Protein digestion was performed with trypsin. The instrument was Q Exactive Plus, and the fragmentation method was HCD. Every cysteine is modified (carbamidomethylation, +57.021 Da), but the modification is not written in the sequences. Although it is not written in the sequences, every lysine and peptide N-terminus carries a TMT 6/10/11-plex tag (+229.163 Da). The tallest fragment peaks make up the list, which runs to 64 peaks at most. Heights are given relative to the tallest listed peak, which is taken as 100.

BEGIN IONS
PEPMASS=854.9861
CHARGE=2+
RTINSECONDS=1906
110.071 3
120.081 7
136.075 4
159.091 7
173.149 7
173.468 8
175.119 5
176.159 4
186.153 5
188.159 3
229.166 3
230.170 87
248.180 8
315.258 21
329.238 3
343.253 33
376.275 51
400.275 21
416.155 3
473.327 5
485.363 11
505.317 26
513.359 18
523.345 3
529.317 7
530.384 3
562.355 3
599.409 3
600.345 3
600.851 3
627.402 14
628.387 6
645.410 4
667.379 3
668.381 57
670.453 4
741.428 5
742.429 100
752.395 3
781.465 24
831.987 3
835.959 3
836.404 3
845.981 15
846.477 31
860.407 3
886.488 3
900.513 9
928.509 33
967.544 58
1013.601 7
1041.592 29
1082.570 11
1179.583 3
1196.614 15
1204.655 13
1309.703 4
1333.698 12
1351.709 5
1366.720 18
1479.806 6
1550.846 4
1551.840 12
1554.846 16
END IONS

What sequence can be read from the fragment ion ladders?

At charge 2+, a precursor m/z of 854.9861 gives a neutral mass of 1707.958 Da.

y ions: C-terminus first, starting mass water plus a proton (19.018):
y1 376.275: +357.257 = K(+229.16)
y2 505.317: +129.042 = E
y3 668.381: +163.064 = Y
y4 781.465: +113.084 = L/I
y5 967.544: +186.079 = W
y6 1082.570: +115.026 = D
y7 1196.614: +114.044 = N
y8 1309.703: +113.089 = L/I
y9 1366.720: +57.017 = G
Interval from the last y ion to the full peptide (MH+): 342.24 = L/I with the terminal +229.16

We read the b series from the N-terminus, starting from a proton (1.007):
b1 343.253: +342.246 = L/I with the terminal +229.16
b2 400.275: +57.022 = G
b3 513.359: +113.084 = L/I
b4 627.402: +114.043 = N
b5 742.429: +115.027 = D
b6 928.509: +186.080 = W
b7 1041.592: +113.083 = L/I
b8 1204.655: +163.063 = Y
b9 1333.698: +129.043 = E
Final b -> MH+ less water: 357.26 = K(+229.16)

The matched peptide is LGLNDWIYEK, calculated mass 1707.960 Da. The masses do not tell L from I, so that choice is not read from the ladders.

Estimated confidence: almost certain, 99%
Peak assignments: 136.08 [Y immonium]; 159.09 [W immonium]; 230.17 [tag ion]; 315.26 [a1]; 343.25 [b1]; 376.28 [y1]; 400.28 [b2]; 416.16 [internal-NDW]; 485.36 [a3]; 505.32 [y2]; 513.36 [b3]; 599.41 [a4]; 627.40 [b4]; 668.38 [y3]; 742.43 [b5]; 781.47 [y4]; 845.98 [precursor-H2O²⁺]; 846.48 [precursor-NH3²⁺]; 900.51 [a6]; 928.51 [b6]; 967.54 [y5]; 1013.60 [a7]; 1041.59 [b7]; 1082.57 [y6]; 1179.58 [y7-NH3]; 1196.61 [y7]; 1204.66 [b8]; 1309.70 [y8]; 1333.70 [b9]; 1366.72 [y9]